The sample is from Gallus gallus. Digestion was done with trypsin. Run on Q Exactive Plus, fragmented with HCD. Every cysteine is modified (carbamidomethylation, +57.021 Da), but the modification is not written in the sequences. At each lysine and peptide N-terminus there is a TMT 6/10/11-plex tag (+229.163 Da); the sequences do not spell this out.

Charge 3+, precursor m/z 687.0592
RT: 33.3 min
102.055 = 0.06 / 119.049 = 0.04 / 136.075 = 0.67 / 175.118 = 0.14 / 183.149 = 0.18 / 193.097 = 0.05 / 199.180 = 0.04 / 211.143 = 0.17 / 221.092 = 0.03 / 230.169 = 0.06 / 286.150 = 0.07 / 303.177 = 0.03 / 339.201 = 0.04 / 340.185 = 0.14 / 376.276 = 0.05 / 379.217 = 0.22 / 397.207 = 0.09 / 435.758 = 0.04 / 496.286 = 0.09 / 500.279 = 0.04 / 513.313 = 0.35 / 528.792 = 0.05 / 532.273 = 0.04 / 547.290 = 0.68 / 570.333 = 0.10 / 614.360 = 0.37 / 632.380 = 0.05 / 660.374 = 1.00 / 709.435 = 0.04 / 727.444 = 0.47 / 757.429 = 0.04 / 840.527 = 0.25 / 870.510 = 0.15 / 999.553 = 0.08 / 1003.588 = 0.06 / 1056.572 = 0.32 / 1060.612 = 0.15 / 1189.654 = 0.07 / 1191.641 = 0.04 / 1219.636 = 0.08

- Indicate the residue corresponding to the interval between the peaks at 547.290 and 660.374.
  With a residue mass of 113.084, leucine or isoleucine (L/I) matches the gap of 113.084.

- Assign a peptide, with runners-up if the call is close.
  TTDIPLEGYLLTPIQR
Match confidence: 0.99

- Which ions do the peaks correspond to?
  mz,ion
102.055,immonium E
136.075,immonium Y
175.118,y1
183.149,int IP-CO
193.097,int GY-CO
211.143,int IP
221.092,int GY
230.169,cleaved tag
286.150,y2-NH3
303.177,y2
339.201,int PIQ
340.185,int PLE
397.207,int PLEG
496.286,y4-NH3
513.313,y4
547.290,b3
614.360,y5
632.380,a4
660.374,b4
709.435,y6-H2O
727.444,y6
757.429,b5
840.527,y7
870.510,b6
999.553,b7
1003.588,y8
1056.572,b8
1060.612,y9
1189.654,y10
1191.641,a9
1219.636,b9